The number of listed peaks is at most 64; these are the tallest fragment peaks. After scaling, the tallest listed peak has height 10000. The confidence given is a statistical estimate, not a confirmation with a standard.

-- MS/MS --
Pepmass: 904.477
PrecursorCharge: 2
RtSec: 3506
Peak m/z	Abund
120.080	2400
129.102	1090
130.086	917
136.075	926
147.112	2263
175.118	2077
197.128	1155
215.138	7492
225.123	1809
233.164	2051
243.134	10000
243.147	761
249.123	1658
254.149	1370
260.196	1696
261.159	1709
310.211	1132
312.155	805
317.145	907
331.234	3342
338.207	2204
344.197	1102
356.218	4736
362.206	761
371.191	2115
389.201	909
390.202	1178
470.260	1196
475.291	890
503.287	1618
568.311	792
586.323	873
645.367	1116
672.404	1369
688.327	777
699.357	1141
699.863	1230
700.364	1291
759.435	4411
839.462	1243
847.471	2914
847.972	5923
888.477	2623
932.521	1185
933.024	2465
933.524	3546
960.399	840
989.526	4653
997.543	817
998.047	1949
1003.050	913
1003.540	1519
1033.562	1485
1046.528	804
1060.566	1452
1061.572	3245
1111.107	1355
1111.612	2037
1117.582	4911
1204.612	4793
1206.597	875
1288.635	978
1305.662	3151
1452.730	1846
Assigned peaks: 120.080 [imm F] | 129.102 [y1-H2O] | 130.086 [y1-NH3] | 147.112 [y1] | 215.138 [a2] | 225.123 [b2-H2O] | 233.164 [internal IF-CO] | 243.134 [b2] | 249.123 [internal FT] | 260.196 [y2] | 261.159 [internal IF] | 317.145 [internal TSGA] | 331.234 [y3] | 338.207 [b3-H2O] | 344.197 [internal IFT-H2O] | 356.218 [b3] | 362.206 [internal IFT] | 475.291 [a4] | 503.287 [b4] | 586.323 [b5-H2O] | 672.404 [y6] | 759.435 [y7] | 888.477 [y8] | 989.526 [y9] | 1060.566 [y10] | 1117.582 [y11] | 1204.612 [y12] | 1288.635 [y13-NH3] | 1305.662 [y13] | 1452.730 [y14]
Match: EIIFTSGATESNNLAIK
Reliability: 99%
Modified residues: none | Calculated mass: 1806.9363 Da | Bonds covered: 13 of 16 | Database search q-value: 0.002

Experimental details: Conditions of this sample: organism: Aurantiochytrium limacinum; strain: ATCC MYA-1381. For digestion, trypsin was used. Fragmentation: HCD; instrument: Orbitrap Fusion Lumos.